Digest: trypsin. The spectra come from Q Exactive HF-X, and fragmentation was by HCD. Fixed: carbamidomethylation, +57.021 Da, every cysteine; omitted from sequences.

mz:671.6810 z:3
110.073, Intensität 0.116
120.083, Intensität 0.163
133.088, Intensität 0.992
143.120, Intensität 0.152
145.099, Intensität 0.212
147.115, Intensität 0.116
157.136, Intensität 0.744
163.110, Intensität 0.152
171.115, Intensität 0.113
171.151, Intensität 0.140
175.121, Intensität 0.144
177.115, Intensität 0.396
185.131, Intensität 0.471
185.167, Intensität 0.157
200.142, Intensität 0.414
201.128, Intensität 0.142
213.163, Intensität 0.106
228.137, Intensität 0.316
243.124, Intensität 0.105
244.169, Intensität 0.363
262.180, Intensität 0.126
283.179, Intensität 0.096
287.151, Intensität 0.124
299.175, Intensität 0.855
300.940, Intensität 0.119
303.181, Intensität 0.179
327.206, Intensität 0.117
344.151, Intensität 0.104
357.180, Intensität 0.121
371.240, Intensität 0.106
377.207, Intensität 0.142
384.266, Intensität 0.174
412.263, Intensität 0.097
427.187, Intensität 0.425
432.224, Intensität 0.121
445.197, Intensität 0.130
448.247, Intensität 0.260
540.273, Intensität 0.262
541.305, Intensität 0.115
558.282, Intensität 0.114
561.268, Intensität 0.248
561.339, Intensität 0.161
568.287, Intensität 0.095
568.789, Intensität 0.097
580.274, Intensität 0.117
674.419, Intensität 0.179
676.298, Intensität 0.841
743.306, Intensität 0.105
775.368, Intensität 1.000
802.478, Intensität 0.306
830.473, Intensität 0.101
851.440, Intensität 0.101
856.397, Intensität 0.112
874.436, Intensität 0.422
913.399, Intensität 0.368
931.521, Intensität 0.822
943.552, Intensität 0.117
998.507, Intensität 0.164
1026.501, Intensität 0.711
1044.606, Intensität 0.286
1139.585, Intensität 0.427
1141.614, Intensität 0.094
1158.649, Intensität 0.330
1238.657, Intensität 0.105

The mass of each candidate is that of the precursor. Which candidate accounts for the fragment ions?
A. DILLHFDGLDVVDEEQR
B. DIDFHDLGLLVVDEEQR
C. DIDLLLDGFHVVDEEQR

The answer is B.

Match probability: 0.99
Peak annotations: {"775.368": "y6", "676.298": "y5", "1026.501": "b9", "1139.585": "b10", "874.436": "y7", "561.268": "y4", "303.181": "y2", "998.507": "a9", "120.083": "imm(F)", "175.121": "y1", "201.128": "a2", "432.224": "y3", "110.073": "imm(H)", "856.397": "b7", "743.306": "b6", "1238.657": "b11", "344.151": "b3"}